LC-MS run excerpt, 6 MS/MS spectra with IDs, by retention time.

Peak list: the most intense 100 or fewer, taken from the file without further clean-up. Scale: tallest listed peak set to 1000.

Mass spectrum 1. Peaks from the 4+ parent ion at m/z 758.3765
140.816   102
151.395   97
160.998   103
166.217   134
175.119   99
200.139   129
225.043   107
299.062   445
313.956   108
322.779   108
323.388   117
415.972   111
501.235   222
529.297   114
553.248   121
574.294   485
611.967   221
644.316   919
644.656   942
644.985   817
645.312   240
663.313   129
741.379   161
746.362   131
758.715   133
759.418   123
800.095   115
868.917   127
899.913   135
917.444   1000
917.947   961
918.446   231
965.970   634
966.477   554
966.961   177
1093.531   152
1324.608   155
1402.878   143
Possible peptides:
1. AKVETPPMSASPPQQRPPEPGTGDSAGPSR at M+1 (90%)
Interpreted peaks:
ion	m/z
y1+	175.12
b2+	200.14
y11++	501.24
b5+	529.30
y6+	574.29
y18+++	611.97
y19+++	644.32
y19+++ isotope	644.66
y19+++ 2nd isotope	644.99
y17++	868.92
y18++	917.44
y18++ isotope	917.95
y18++ 2nd isotope	918.45
y19++	965.97
y19++ isotope	966.48
y14+	1324.61

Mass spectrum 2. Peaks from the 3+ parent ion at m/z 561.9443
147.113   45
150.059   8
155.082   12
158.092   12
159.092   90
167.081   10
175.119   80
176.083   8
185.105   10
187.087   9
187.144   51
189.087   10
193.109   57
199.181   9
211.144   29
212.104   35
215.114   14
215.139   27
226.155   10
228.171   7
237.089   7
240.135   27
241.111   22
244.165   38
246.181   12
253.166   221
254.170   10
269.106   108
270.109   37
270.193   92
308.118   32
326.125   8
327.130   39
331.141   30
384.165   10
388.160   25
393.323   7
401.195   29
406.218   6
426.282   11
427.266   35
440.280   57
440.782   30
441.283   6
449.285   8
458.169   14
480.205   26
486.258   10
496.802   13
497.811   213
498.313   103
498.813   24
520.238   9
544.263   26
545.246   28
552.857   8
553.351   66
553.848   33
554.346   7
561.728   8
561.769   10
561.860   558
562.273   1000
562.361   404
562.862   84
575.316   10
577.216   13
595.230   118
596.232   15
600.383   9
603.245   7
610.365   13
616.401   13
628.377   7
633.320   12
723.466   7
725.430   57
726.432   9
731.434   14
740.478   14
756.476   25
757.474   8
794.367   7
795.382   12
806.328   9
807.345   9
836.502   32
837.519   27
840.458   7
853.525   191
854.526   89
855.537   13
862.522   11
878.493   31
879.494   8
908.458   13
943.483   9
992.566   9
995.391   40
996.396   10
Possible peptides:
1. HMGPGDPNFDEKLVK (99%)
Interpreted peaks:
ion	m/z
y1+	147.11
y2-H2O+	228.17
a2+	241.11
y2+	246.18
b2+	269.11
b2+ isotope	270.11
b3-H2O+	308.12
b3+	326.13
b5+	480.21
b6-H2O+	577.22
b6+	595.23
b6+ isotope	596.23
y5+	616.40
y6+	731.43
b8+	806.33
y7+	878.49
y7+ isotope	879.49

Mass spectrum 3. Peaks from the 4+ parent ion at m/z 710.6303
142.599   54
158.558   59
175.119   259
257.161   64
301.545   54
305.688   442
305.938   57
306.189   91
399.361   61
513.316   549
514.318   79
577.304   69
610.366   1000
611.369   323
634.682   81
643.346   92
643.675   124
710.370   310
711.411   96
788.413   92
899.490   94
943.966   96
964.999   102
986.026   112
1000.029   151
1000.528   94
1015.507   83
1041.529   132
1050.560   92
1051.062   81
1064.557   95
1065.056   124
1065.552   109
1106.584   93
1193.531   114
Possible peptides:
1. AAALRATQEELQHRPSPAAETPPLQR at M+1 (90%)
Interpreted peaks:
ion	m/z
y1+	175.12
y4++	257.16
y5++	305.69
y5++ isotope	306.19
y4+	513.32
y4+ isotope	514.32
y5+	610.37
y5+ isotope	611.37
b18+++	643.35
b18+++ isotope	643.68
b14++	788.41
y16++	899.49
b19++	1000.03
b19++ isotope	1000.53
b10+	1041.53
b20++	1064.56
b20++ isotope	1065.06
b20++ 2nd isotope	1065.55

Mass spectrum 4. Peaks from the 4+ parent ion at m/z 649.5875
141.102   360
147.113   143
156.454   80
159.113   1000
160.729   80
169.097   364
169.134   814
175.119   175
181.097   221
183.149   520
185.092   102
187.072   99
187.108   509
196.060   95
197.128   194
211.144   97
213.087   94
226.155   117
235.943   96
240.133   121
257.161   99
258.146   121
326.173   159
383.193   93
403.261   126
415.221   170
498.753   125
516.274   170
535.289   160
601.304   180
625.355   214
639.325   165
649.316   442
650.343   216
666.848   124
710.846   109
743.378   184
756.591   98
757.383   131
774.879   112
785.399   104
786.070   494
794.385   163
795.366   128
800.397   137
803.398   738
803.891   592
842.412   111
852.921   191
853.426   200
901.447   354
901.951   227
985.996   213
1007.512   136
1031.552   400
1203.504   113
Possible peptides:
1. SVIDPIPAPVGESSVDGGPKSSDKQK at M+1 (90%)
Interpreted peaks:
ion	m/z
y1+	147.11
a2+	159.11
b2-H2O+	169.10
PV-CO internal	169.13
PI-CO internal	183.15
DP-CO internal	185.09
GE internal	187.07
b2+	187.11
PV internal	197.13
PI internal	211.14
DP internal	213.09
PK internal	226.16
y2-H2O+	257.16
y2-NH3+	258.15
IDP internal	326.17
PVGE internal	383.19
y3+	403.26
b4+	415.22
y10++	516.27
y18+++	601.30
b6+	625.36
y13++	666.85
y15++	774.88
y16-H2O++	794.39
y16++	803.40
y17++	852.92
y17++ isotope	853.43
y18++	901.45
y18++ isotope	901.95
y10+	1031.55

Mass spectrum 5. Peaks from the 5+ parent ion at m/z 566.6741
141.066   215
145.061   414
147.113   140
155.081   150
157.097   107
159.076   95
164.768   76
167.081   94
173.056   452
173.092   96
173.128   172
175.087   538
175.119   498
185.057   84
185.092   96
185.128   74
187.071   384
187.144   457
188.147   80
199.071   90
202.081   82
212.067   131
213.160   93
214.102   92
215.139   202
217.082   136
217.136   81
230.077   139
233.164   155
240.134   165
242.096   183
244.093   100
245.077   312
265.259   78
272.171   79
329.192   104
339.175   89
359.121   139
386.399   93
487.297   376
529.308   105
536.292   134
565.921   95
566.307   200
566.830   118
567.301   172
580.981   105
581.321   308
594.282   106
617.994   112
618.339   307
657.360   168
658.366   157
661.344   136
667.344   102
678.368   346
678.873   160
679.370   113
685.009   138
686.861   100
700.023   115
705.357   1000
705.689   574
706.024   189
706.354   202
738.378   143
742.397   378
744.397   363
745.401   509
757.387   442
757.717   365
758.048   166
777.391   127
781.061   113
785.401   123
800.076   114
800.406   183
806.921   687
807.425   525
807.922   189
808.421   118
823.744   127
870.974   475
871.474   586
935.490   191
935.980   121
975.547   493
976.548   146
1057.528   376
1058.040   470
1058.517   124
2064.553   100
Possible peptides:
1. DGGEAGAGVDEEKEQSHRPFLMLQAR at M+2 (99%)
Interpreted peaks:
ion	m/z
a2+	145.06
GV internal	157.10
GE-CO internal	159.08
b2+	173.06
y1+	175.12
GE internal	187.07
a3+	202.08
b3-H2O+	212.07
DE-CO internal	217.08
b3+	230.08
GGE internal	244.09
DE internal	245.08
b4+	359.12
y4+	487.30
y14+++	580.98
y14+++ isotope	581.32
y5+	618.34
y11++	678.37
y11++ isotope	678.87
y11++ 2nd isotope	679.37
y17+++	705.36
y17+++ isotope	705.69
y17+++ 2nd isotope	706.02
y17+++ 3rd isotope	706.35
y18+++	738.38
y12++	742.40
y19+++	757.39
y19+++ isotope	757.72
y19+++ 2nd isotope	758.05
y20+++	781.06
y21+++	800.08
y21+++ isotope	800.41
y13++	806.92
y13++ isotope	807.43
y13++ 2nd isotope	807.92
y13++ 3rd isotope	808.42
y22+++	823.74
y14++	870.97
y14++ isotope	871.47
y15++	935.49
y8+	975.55
y8+ isotope	976.55
y17++	1057.53

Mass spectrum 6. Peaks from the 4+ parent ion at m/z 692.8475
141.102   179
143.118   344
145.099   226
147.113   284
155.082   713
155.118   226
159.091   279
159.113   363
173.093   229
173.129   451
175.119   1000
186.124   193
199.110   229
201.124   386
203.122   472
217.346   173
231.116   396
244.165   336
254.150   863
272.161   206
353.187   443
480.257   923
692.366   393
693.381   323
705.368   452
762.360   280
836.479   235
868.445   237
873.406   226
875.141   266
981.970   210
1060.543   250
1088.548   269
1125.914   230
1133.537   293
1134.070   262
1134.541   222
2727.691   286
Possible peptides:
1. ATVMVYDDSNKRWLPAGTGPQAFSR at M+1 (90%)
Interpreted peaks:
ion	m/z
a2+	145.10
b2-H2O+	155.08
imm W	159.09
b2+	173.09
TV-CO internal	173.13
y1+	175.12
TV internal	201.12
VM-CO internal	203.12
VM internal	231.12
a3+	244.17
b3-H2O+	254.15
b3+	272.16
y6++	353.19
y4+	480.26
y6+	705.37
y11+	1088.55

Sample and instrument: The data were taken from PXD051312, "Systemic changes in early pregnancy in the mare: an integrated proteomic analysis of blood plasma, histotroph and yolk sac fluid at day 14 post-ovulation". Species of origin: Equus caballus. Plasma lysed in Na2CO3 with inhibitors, sonicated, urea/thiourea denatured, reduced (DTT), alkylated (iodoacetamide), Lys-C/trypsin digested, lipids precipitated with formic acid, desalted; processed in batches of 12; LC-MS/MS on Orbitrap (Exactive Plus / Exploris 480). Peptides were produced with trypsin as the protease. Fragmentation | HCD.